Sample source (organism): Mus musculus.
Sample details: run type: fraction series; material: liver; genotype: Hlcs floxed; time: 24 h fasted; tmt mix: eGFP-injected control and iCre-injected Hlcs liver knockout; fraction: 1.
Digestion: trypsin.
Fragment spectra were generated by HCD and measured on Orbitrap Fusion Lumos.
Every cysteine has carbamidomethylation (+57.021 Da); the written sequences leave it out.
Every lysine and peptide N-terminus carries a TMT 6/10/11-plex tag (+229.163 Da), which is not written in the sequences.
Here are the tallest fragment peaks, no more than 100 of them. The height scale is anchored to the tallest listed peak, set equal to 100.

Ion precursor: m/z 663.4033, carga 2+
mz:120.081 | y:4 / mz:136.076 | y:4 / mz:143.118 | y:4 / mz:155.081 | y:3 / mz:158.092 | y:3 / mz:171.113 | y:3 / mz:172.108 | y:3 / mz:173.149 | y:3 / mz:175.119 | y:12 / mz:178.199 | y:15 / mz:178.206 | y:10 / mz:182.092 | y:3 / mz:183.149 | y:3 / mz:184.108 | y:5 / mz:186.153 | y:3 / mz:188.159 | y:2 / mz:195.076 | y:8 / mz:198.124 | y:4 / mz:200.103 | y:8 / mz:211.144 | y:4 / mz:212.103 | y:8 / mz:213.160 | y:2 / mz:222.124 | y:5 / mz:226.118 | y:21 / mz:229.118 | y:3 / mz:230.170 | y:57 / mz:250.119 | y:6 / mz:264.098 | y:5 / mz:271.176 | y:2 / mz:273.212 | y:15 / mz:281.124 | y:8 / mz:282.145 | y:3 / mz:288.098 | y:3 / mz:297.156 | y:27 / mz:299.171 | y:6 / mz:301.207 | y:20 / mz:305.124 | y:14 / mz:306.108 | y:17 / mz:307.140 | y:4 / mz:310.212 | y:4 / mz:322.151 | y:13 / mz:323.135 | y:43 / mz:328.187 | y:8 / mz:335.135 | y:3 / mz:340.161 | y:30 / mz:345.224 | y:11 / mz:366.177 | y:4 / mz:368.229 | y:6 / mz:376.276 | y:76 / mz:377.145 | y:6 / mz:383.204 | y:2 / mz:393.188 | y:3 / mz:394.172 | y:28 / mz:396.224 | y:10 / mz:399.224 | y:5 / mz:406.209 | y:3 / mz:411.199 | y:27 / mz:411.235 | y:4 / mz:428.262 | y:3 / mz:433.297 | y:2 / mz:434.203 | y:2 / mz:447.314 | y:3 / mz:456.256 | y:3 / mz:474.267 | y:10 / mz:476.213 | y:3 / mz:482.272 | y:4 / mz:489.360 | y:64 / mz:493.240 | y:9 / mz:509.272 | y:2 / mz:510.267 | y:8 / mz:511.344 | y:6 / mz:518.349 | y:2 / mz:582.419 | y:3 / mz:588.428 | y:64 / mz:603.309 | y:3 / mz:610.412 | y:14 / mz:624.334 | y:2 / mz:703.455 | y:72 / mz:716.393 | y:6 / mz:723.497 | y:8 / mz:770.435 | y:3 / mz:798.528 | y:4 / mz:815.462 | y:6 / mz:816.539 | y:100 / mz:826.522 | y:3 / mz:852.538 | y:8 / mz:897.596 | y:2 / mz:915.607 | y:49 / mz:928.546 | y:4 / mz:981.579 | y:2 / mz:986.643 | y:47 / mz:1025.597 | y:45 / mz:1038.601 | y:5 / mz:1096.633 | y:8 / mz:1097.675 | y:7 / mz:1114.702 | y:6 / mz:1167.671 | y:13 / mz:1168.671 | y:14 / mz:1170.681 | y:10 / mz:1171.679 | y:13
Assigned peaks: 175.119 (y1+ +R), 345.224 (y3+ +GL), 474.267 (y4+ +Q[+0.9840]), 603.309 (y5+ +E), 716.393 (y6+ +L), 815.462 (y7+ +V), 928.546 (y8+ +L), 1025.597 (y9+ +P), 301.207 (b1+ +A), 511.344 (b3+ +PL), 610.412 (b4+ +V), 723.497 (b5+ +L), 852.538 (b6+ +E), 981.579 (b7+ +Q[+0.9840]), 1038.601 (b8+ +G), 158.092 (y1-NH3+), 271.176 (y2-NH3+), 456.256 (y4-H2O+), 273.212 (a1+), 582.419 (a4+), 230.170 (tag ion)
Proposed peptides:
1) APLVLEQ[+0.9840]GLR: 0.99
PTMs: deamidation on Q7; Calculated monoisotopic mass: 1324.7917 Da; Error: +0.2 ppm; Protein: Hydroxymethylglutaryl-CoA synthase, mitochondrial (Hmgcs2, P54869); Position in protein: 222-231; Neutral mass: 1324.792 Da; Order not shown by the fragments: none